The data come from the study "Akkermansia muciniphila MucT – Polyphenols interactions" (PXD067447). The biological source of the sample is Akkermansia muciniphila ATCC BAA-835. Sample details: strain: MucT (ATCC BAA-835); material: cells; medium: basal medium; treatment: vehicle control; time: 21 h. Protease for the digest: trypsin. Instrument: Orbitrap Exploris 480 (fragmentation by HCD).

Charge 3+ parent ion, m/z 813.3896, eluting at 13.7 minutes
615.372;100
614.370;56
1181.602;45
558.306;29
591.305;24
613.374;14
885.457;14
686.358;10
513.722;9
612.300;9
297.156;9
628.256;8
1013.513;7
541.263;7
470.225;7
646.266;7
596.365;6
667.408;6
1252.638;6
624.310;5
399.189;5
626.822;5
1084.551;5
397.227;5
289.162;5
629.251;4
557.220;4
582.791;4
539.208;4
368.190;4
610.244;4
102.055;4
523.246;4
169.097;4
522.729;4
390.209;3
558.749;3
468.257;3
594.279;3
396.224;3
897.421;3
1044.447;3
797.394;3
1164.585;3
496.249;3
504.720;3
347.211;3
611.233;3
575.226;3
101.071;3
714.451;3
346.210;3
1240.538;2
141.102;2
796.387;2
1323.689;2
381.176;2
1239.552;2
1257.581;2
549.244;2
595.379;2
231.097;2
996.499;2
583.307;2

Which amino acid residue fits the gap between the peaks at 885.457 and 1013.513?
Measured gap 128.056 versus residue mass 128.059: a match to glutamine (Q).

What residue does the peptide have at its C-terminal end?
That is arginine (R).

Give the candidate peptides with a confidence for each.
ETENTAPATEAAAPAQAQQPATGGR - firm

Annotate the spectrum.
mz,ion
1181.602,y12
591.305,y12 2+
885.457,y9
686.358,y7
297.156,int(PAQ)
628.256,b6-H2O
1013.513,y10
541.263,int(PATEAA)
470.225,int(PATEA)
646.266,b6
1252.638,y13
624.310,int(PAQAQQ)
399.189,int(PATE)
626.822,y13 2+
1084.551,y11
289.162,y3
557.220,b5-H2O
582.791,y12-NH3 2+
368.190,int(APAQ)
102.055,a1
169.097,int(AP)
390.209,y4
1044.447,b10
797.394,y8-NH3
1164.585,y12-NH3
496.249,int(PAQAQ)
575.226,b5
101.071,Imm-Q
1240.538,b13-NH3
141.102,int(AP-CO)
1239.552,b13-H2O
231.097,b2

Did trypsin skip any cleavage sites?
No.